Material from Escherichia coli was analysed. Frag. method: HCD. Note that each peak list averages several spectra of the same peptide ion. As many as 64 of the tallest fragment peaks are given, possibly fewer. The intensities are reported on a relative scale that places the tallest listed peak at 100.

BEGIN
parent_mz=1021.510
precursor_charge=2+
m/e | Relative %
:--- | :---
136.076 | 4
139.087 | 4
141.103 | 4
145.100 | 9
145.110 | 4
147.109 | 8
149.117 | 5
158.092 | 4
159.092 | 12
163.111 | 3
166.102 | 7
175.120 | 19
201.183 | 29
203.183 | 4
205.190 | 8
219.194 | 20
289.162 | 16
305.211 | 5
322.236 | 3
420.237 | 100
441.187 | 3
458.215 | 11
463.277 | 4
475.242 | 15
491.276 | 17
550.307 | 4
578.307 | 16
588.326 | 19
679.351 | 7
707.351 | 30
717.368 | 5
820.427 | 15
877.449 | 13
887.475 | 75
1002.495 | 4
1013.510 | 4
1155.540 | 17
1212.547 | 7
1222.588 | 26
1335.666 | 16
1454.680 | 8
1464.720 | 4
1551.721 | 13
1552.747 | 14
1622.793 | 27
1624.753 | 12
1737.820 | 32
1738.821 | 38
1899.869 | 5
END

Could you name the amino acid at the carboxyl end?
The residue is arginine (R).

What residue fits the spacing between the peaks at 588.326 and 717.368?
The residue matching the gap of 129.042 is glutamate (E), residue mass 129.043.

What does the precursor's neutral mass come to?
M = (m/z − 1.00728) × 2 = 2041.005 Da.

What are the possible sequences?
[iTRAQ8plex]-DASELGYDGIEIWGGR (high)

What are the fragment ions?
136.076 is immonium Y, 158.092 is y(1)-NH3, 159.092 is immonium W, 175.120 is y(1), 289.162 is y(3), 305.211 is cleaved tag, 420.237 is b(1), 458.215 is y(4)-NH3, 463.277 is a(2), 475.242 is y(4), 491.276 is b(2), 550.307 is a(3), 578.307 is b(3), 588.326 is y(5), 679.351 is a(4), 707.351 is b(4), 717.368 is y(6), 820.427 is b(5), 877.449 is b(6), 887.475 is y(8), 1002.495 is y(9), 1155.540 is b(8), 1212.547 is b(9), 1222.588 is y(11), 1335.666 is y(12), 1454.680 is b(11), 1464.720 is y(13), 1551.721 is y(14), 1552.747 is y(14)+i, 1622.793 is y(15)